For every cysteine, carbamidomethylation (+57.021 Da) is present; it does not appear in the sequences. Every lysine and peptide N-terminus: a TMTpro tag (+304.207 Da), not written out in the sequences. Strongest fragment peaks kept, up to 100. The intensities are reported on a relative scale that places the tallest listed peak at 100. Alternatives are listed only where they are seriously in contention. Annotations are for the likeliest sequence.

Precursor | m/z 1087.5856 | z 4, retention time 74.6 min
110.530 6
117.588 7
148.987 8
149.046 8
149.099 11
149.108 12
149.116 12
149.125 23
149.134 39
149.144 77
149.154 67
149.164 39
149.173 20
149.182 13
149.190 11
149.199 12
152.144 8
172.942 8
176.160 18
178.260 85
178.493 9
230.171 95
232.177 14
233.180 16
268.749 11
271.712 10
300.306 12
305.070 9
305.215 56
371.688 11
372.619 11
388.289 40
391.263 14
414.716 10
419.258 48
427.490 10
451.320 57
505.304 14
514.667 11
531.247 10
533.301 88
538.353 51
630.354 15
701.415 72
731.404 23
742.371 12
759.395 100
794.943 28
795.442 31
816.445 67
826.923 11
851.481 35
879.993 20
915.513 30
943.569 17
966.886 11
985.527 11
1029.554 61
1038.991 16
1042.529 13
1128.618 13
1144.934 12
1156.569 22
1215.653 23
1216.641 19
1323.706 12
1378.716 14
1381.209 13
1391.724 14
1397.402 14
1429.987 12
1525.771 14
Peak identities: 305.215 = whole tag, 391.263 = a(1), 419.258 = b(1), 451.320 = y(1), 505.304 = a(2), 533.301 = b(2), 538.353 = y(2), 630.354 = b(3), 701.415 = y(3), 731.404 = a(4), 742.371 = b(4)-NH3, 759.395 = b(4), 794.943 = b(8)++, 795.442 = b(8)++ isotope, 816.445 = y(4), 851.481 = b(9)++, 879.993 = b(10)++, 915.513 = y(5), 943.569 = int. PWNKL, 1029.554 = y(6), 1042.529 = b(6), 1128.618 = y(7), 1144.934 = b(21)+++, 1156.569 = b(7), 1215.653 = y(8), 1378.716 = y(9), 1525.771 = y(10)
Possible identities:
  NNPEPWNKLGPNEQYKFYSVNVDYSK 0.99
Modifications: only the fixed ones | Chemical formula: C175[13C]28H304N40[15N]8O56 | Calculated mass: 4346.3118 Da | Precursor neutral mass: 4346.313 Da | Order taken from the database: P5-W6, P11-K16

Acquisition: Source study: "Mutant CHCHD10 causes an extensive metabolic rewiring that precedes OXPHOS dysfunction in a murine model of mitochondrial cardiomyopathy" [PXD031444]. The sample under study is from Mus musculus. Proteins were cut into peptides with trypsin. Spectra were acquired by HCD fragmentation; the instrument was Orbitrap Fusion Lumos.